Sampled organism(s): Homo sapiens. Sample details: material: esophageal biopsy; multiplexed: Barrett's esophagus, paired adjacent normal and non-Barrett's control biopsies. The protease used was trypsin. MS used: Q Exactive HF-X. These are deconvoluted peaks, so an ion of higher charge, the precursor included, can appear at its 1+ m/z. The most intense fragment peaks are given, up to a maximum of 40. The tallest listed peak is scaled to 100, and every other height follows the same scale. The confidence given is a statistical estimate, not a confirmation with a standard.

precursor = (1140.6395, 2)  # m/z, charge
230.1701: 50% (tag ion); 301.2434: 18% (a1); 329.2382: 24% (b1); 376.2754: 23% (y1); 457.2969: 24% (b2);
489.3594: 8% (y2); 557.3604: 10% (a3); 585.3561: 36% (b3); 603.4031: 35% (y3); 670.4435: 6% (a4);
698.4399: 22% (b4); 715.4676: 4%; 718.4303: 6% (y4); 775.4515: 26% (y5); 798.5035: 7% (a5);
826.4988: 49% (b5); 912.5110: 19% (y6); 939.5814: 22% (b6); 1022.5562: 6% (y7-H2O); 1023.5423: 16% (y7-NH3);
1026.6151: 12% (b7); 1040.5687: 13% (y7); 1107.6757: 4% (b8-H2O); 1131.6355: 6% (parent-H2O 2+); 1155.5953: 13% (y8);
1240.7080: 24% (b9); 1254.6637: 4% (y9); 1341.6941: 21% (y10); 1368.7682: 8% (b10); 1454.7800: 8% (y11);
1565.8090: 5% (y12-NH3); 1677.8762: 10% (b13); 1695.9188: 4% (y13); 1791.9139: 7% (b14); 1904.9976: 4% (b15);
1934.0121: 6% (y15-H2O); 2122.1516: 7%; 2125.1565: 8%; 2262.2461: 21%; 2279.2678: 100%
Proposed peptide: (tmt)-VQQLQISVDQHGDNLK(tmt) (prob. 0.99)
Mods: a TMT 6/10/11-plex tag on the N-terminus and a TMT 6/10/11-plex tag on K16 | Molecular formula: C93[13C]8H168N26[15N]2O31 | Theoretical neutral mass: 2279.2639 Da | Intensity explained: 80% | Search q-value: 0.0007 | Protein match: Keratin, type II cytoskeletal 4 (KRT4, P19013) | Position in protein: 334-349 | Species: Homo sapiens | Order taken from the database: none